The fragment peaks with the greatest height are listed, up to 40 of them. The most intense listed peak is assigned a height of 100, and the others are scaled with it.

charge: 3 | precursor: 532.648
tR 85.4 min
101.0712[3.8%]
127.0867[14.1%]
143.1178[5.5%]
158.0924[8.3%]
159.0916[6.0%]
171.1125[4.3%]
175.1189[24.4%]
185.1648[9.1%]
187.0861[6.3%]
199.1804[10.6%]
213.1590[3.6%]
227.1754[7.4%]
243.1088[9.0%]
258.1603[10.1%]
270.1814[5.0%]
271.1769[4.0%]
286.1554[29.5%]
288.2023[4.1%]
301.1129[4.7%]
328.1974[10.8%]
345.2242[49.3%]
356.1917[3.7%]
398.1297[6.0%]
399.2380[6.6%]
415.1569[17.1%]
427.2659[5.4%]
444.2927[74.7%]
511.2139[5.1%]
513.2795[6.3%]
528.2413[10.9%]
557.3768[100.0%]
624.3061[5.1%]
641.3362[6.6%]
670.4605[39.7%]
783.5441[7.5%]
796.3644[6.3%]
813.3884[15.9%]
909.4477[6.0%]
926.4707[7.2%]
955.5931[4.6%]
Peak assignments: {"175.1189": "y(1) +R", "288.2023": "y(2) +L", "345.2242": "y(3) +G", "444.2927": "y(4) +V", "557.3768": "y(5) +L", "670.4605": "y(6) +I", "783.5441": "y(7) +I", "955.5931": "y(9) +GD", "286.1554": "b(2) +VW", "399.2380": "b(3) +I", "513.2795": "b(4) +N", "641.3362": "b(5) +Q", "813.3884": "b(7) +GD", "926.4707": "b(8) +I", "158.0924": "y(1)-NH3", "271.1769": "y(2)-NH3", "328.1974": "y(3)-NH3", "427.2659": "y(4)-NH3", "796.3644": "b(7)-NH3", "909.4477": "b(8)-NH3", "258.1603": "a(2)", "143.1178": "int GL-CO", "171.1125": "int GL", "185.1648": "int LV-CO", "199.1804": "int II-CO", "213.1590": "int LV", "227.1754": "int II", "243.1088": "int NQ", "270.1814": "int LVG", "301.1129": "int QGD", "356.1917": "int INQ", "415.1569": "int NQGD", "101.0712": "immonium Q", "159.0916": "immonium W"}
Best hit: VWINQGDIILVGLR
Assignment confidence: confident
Modified residues: none; Molecular formula: C74H122N20O19; Calculated monoisotopic mass: 1594.9195 Da; Bond coverage: 11 of 13; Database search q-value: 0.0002; Species: Drosophila melanogaster; Neutral mass: 1594.922 Da

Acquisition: Sample source (organism): Drosophila melanogaster. The protein sample was treated with trypsin for digestion. MS2 spectra: HCD, acquired on Q Exactive.